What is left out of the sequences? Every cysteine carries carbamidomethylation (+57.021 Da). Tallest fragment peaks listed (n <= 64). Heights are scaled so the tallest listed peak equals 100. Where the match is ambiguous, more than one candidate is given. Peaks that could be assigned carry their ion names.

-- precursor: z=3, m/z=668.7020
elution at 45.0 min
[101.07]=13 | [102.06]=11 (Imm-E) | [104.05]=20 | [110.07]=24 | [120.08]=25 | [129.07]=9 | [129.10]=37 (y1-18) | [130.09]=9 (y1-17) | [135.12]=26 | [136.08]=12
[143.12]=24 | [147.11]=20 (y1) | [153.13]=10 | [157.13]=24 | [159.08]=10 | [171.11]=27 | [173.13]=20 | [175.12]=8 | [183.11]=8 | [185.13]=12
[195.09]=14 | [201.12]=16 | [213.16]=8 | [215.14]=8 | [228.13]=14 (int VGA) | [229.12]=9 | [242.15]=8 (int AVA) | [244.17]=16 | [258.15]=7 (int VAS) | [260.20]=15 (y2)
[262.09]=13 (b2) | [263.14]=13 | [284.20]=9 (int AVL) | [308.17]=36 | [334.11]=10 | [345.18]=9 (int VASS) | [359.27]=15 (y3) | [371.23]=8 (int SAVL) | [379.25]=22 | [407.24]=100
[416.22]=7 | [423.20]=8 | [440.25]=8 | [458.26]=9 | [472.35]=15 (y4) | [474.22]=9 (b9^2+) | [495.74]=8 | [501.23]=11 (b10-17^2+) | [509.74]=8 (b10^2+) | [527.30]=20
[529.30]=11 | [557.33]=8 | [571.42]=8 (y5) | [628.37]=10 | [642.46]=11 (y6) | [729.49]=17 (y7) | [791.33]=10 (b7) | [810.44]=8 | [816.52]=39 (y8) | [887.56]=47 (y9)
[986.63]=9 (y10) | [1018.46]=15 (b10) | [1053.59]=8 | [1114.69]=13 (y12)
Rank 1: TCKAENSVGAVASSAVLVIK
Confidence: 99%
Also possible: none
Modified residues: only the fixed ones | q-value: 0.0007 | Protein match: Titin (Ttn, A2ASS6) | Protein positions: 7979-7998 | Taxon: Mus musculus | Measured neutral mass: 2003.084 Da

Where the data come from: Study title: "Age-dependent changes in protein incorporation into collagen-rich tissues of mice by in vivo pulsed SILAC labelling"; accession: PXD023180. The sample material stems from Mus musculus. The sample: treatment: pulsed SILAC heavy lysine diet. Peptides were produced with trypsin as the protease. Spectra were acquired by HCD fragmentation.